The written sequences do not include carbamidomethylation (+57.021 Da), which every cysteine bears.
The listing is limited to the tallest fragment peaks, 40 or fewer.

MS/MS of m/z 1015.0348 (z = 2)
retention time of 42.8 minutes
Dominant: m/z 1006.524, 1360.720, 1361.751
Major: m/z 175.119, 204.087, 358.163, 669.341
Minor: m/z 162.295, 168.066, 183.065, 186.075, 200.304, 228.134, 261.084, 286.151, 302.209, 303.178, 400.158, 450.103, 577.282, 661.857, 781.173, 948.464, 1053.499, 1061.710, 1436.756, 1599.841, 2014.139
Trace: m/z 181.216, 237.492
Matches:
#1 NGNNLRPASEVVALYQQR, 90%
Elemental formula: C86H141N29O28; Theoretical neutral mass: 2028.0501 Da; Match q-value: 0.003; Neutral mass: 2028.055 Da; Residues whose order the peaks leave open: N1-N4, L5-R6, P7-E10, V11-Q16
Identified fragments:
* 175.119 = y1
* 303.178 = y2
* 1360.720 = y12
* 400.158 = b4
* 669.341 = b6
* 1053.499 = b10
* 286.151 = y2-NH3
* 1006.524 = precursor-NH3(2+)
* 228.134 = int. NL

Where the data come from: The peptides come from proteins digested with trypsin. Acquisition details: instrument Q Exactive, fragmentation HCD.